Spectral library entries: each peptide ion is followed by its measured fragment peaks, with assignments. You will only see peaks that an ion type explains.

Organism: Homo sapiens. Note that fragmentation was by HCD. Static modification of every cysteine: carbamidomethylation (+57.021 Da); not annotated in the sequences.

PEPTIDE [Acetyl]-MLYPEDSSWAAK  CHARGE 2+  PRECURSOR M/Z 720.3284
-----
129.103;20 <y1-H2O>
136.076;293 <Imm-Y>
147.114;31 <y1>
174.059;40 <b1>
199.109;27 <int PE-CO>
218.150;28 <y2>
227.104;42 <int PE>
259.149;19 <a2>
287.144;564 <b2>
289.188;22 <y3>
342.131;45 <int PED>
422.211;22 <a3>
429.163;34 <int PEDS>
450.208;22 <b3>
475.272;42 <y4>
495.732;391 <y9++>
562.303;12 <y5>
577.266;81 <y10++>
649.330;65 <y6>
702.273;25 <int PEDSSW>
764.361;125 <y7>
893.407;81 <y8>
972.445;28 <y9-H2O>
990.457;999 <y9>
1153.518;83 <y10>
-----
Assignment confidence: firm

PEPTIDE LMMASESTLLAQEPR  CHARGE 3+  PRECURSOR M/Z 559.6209
-----
157.134;44 <int LA-CO>
175.120;127 <y1>
185.130;44 <int LA>
200.104;92 <int AQ>
217.138;331 <a2>
245.133;196 <b2>
255.147;119 <y2-NH3>
258.110;78 <int QE>
272.173;534 <y2>
401.216;142 <y3>
511.266;51 <y4-H2O>
512.248;70 <y4-NH3>
529.277;423 <y4>
583.287;51 <y5-NH3>
600.314;999 <y5>
713.398;710 <y6>
826.487;150 <y7>
833.354;83 <b8-H2O>
927.531;49 <y8>
1014.557;60 <y9>
-----
Assignment confidence: firm